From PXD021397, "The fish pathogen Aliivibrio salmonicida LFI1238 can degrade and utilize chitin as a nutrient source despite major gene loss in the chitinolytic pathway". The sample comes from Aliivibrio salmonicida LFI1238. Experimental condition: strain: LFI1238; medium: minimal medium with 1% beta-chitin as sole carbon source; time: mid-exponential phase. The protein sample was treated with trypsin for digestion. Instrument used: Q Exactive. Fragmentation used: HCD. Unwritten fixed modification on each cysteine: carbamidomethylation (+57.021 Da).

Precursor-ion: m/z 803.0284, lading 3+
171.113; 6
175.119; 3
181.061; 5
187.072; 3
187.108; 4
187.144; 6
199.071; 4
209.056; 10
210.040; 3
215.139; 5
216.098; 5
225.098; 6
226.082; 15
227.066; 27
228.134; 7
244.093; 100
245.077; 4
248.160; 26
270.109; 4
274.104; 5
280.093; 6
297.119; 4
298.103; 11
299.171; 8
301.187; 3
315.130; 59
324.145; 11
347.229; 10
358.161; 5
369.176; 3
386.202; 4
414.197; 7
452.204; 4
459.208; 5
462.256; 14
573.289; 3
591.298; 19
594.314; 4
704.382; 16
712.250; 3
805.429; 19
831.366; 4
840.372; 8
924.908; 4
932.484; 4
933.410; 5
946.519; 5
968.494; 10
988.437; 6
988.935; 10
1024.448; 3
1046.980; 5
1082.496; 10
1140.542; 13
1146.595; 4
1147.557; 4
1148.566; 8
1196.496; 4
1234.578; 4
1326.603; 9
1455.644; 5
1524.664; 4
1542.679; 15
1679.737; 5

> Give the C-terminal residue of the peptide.
Lysine (K).

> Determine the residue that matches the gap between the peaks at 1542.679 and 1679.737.
The distance between the peaks is 137.058, which fits the residue mass of histidine (H), 137.059.

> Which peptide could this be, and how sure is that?
DQAVQWHSEGEGDYTIEDVTK
Match confidence: almost certain

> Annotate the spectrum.
171.113 (int. AV), 187.072 (int. EG), 187.144 (int. TI-28), 215.139 (int. TI), 216.098 (a_2), 225.098 (int. HS), 226.082 (b_2-18), 227.066 (b_2-17), 228.134 (int. VQ), 244.093 (b_2), 245.077 (int. ED), 248.160 (y_2), 274.104 (int. SEG), 297.119 (b_3-18), 298.103 (b_3-17), 299.171 (int. QAV), 315.130 (b_3), 324.145 (int. WH), 347.229 (y_3), 358.161 (int. IED), 386.202 (a_4), 414.197 (b_4), 452.204 (int. QWH), 459.208 (int. TIED), 462.256 (y_4), 573.289 (y_5-18), 591.298 (y_5), 704.382 (y_6), 805.429 (y_7), 831.366 (y_15-18^2), 840.372 (y_15^2), 924.908 (y_16-17^2), 933.410 (y_16^2), 968.494 (y_8), 988.437 (y_17-18^2), 988.935 (y_17-17^2), 1046.980 (y_18^2), 1082.496 (y_19^2), 1140.542 (y_10), 1326.603 (y_12), 1455.644 (y_13), 1524.664 (y_14-18), 1542.679 (y_14), 1679.737 (y_15)

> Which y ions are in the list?
y2, y3, y4, y5, y6, y7, y8, y10, y12, y13, y14, y15, y16, y18 and y19.

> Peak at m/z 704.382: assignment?
m/z: 704.382 | Ion: y_6 | Description: the last 6 residues (IEDVTK), charge 1+

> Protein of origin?
Chaperone protein HtpG (htpG, B6EHJ9), residues 154 to 174.

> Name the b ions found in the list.
b2, b3 and b4.